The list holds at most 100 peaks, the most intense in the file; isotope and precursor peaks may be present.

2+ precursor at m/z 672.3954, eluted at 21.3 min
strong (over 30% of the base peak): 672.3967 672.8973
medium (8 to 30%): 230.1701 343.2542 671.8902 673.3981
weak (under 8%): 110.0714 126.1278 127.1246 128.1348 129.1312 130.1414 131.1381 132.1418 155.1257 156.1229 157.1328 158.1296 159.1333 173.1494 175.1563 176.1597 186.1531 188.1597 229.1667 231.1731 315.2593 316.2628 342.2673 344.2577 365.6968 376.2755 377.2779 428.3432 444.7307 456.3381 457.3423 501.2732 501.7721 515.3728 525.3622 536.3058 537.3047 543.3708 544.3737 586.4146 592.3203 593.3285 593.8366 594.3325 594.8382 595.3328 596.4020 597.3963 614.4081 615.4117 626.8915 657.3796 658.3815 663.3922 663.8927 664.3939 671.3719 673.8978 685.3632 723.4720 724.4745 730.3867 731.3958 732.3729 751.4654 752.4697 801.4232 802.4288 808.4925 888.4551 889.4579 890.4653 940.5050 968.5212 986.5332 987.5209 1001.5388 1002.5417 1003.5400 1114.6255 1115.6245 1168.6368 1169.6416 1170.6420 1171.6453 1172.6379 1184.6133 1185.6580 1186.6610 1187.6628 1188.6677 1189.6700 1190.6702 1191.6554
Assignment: (tmt)-IISAHGC(cam)K(tmt), probability 99%
PTMs: a TMT 6/10/11-plex tag on the N-terminus, carbamidomethylation on C7 and a TMT 6/10/11-plex tag on K8
Monoisotopic mass: 1342.7797 Da
Mass error: -2.6 ppm
Intensity explained: 86%
Bond coverage: 7 of 7
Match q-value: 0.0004
Source protein: Sodium/potassium-transporting ATPase subunit alpha-3 (Atp1a3, Q6PIC6)
Neutral mass: 1342.776 Da
Assignments: y1 376.2755, y2 536.3058, y3 593.3285, y4 730.3867, y4^2+ 365.6968, y5 801.4232, y6 888.4551, y6^2+ 444.7307, y7 1001.5388, y7^2+ 501.2732, b1 343.2542, b2 456.3381, b3 543.3708, b4 614.4081, b5 751.4654, b6 808.4925, b7 968.5212, b3-18 525.3622, b4-18 596.4020, a1 315.2593, a2 428.3432, a3 515.3728, a4 586.4146, a5 723.4720, precursor-18^2+ 663.3922, precursor^2+ 672.3967, immonium H 110.0714, intact tag 230.1701, reporter 126.1278, reporter 127.1246, reporter 128.1348, reporter 129.1312, reporter 130.1414, reporter 131.1381, reporter isotope 132.1418, intact tag isotope 231.1731, a1 isotope 316.2628, b1 isotope 344.2577, y1 isotope 377.2779, b2 isotope 457.3423, y7^2+ isotope 501.7721, y2 isotope 537.3047, b3 isotope 544.3737, y3 isotope 594.3325, y3 2nd isotope 595.3328, b4 isotope 615.4117, precursor-18^2+ isotope 663.8927, precursor-18^2+ 2nd isotope 664.3939, precursor^2+ isotope 672.8973, precursor^2+ 2nd isotope 673.3981, precursor^2+ 3rd isotope 673.8978, a5 isotope 724.4745, y4 isotope 731.3958, b5 isotope 752.4697, y5 isotope 802.4288, y6 isotope 889.4579, y6 2nd isotope 890.4653, y7 isotope 1002.5417, y7 2nd isotope 1003.5400

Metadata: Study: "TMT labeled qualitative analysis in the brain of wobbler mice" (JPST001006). The sample under study is from Mus musculus. Sample details: material: brain; tmt mix: wobbler and wild type; fraction: 5. Peptides were produced with trypsin as the protease. Instrument = Q Exactive.